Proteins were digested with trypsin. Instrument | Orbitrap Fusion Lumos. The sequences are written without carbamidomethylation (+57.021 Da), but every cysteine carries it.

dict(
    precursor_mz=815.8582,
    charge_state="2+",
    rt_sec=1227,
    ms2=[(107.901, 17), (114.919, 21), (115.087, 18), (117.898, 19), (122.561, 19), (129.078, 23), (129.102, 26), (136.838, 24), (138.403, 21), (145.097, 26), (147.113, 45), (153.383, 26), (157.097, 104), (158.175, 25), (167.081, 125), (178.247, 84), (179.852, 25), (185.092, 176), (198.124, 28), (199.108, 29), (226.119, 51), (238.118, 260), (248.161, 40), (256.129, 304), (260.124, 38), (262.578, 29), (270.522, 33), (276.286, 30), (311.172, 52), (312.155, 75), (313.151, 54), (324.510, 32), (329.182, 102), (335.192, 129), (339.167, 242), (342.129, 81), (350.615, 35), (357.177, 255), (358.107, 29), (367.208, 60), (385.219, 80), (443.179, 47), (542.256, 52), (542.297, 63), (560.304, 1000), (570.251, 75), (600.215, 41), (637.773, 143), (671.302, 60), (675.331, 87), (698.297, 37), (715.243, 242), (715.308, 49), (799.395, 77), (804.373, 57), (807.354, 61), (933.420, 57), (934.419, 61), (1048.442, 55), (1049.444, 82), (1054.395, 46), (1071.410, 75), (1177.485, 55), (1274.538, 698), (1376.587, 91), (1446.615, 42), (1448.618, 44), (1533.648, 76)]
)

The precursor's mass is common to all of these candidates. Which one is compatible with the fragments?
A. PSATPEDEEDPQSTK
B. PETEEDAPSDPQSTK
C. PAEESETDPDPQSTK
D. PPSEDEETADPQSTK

Option A.

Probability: 99%
Identified fragments: 147.113 is y1; 248.161 is y2; 335.192 is y3; 560.304 is y5; 675.331 is y6; 804.373 is y7; 933.420 is y8; 1048.442 is y9; 1177.485 is y10; 1274.538 is y11; 637.773 is y11(2+); 1446.615 is y13; 1533.648 is y14; 185.092 is b2; 256.129 is b3; 357.177 is b4; 698.297 is b7; 1071.410 is b10; 129.102 is y1-18; 542.297 is y5-18; 715.308 is y13-17(2+); 167.081 is b2-18; 238.118 is b3-18; 339.167 is b4-18; 157.097 is a2; 329.182 is a4; 198.124 is internal PQ-28; 199.108 is internal TP; 226.119 is internal PQ; 260.124 is internal SAT; 313.151 is internal PQS; 342.129 is internal PED; 443.179 is internal TPED; 600.215 is internal PEDEE; 715.243 is internal PEDEED; 934.419 is y8 M+1